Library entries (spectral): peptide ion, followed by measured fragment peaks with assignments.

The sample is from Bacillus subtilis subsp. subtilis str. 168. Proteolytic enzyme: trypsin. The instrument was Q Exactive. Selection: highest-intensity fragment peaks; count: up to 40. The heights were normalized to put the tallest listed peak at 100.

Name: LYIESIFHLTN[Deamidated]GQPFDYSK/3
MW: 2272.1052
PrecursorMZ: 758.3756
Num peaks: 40
110.072 11 imm(H)
120.082 22 imm(F)
129.103 8 y1-H2O
130.087 7 y1-NH3
136.077 100 imm(Y)
143.119 8
147.114 15 y1
171.114 8
199.109 9 y3++
199.146 8
201.124 10 int(SI)
207.114 46
215.140 26 int(LT)
227.104 9
229.120 22
234.146 10 y2
235.110 15
243.136 25 int(IE)
249.162 87 a2
277.156 48 b2
285.136 9 int(FH)
292.131 23
312.156 6
312.194 8
328.189 24
360.156 6 int(PFD)
397.213 14 y3
501.274 6 b4-H2O
648.337 10
756.367 20 y6
770.378 8
781.400 8
941.451 7 y8
942.450 15 y16++
1110.573 17
1157.525 10 y10
1161.566 9
1270.609 6 y11
1280.689 9
1996.981 13 y17
Match confidence: very likely, 95%